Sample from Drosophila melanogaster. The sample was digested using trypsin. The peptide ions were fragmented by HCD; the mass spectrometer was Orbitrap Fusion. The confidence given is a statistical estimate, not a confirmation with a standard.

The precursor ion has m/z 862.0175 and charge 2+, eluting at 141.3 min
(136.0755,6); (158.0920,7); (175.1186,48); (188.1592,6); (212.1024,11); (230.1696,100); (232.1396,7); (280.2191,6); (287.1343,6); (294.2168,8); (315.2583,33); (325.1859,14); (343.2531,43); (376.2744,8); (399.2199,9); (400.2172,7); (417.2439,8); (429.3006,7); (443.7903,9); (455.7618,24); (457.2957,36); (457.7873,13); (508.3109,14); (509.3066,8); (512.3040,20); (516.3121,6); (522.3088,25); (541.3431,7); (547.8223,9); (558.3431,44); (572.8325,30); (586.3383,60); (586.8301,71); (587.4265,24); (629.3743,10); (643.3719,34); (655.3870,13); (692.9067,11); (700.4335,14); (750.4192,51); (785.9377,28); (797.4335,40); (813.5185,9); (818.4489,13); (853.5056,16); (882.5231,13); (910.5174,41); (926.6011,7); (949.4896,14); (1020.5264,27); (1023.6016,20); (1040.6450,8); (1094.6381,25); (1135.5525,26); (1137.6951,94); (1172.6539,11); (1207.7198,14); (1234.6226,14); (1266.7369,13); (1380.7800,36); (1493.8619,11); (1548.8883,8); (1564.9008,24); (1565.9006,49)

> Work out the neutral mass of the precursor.
First m/z − 1.00728, then × 2: 1722.020 Da.

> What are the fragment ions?
| m/z | ion |
|---|---|
| 175.1186 | y1+ |
| 417.2439 | y3+ |
| 516.3121 | y4+ |
| 700.4335 | y6+ |
| 813.5185 | y7+ |
| 926.6011 | y8+ |
| 1040.6450 | y9+ |
| 1137.6951 | y10+ |
| 1266.7369 | y11+ |
| 1380.7800 | y12+ |
| 343.2531 | b1+ |
| 457.2957 | b2+ |
| 586.3383 | b3+ |
| 797.4335 | b5+ |
| 910.5174 | b6+ |
| 1023.6016 | b7+ |
| 1094.6381 | b8+ |
| 1207.7198 | b9+ |
| 158.0920 | y1-NH3+ |
| 287.1343 | y2-NH3+ |
| 400.2172 | y3-NH3+ |
| 315.2583 | a1+ |
| 429.3006 | a2+ |
| 558.3431 | a3+ |
| 882.5231 | a6+ |
| 853.5056 | prec-NH3++ |
| 212.1024 | PN internal |
| 325.1859 | PNL internal |
| 509.3066 | PNLIA internal |
| 230.1696 | whole tag |

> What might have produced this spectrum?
{"(tmt)-LNEPNLIALVLER": "very strong"}

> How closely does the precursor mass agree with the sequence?
The calculated m/z comes out at 862.0194, for an error of -2.2 ppm.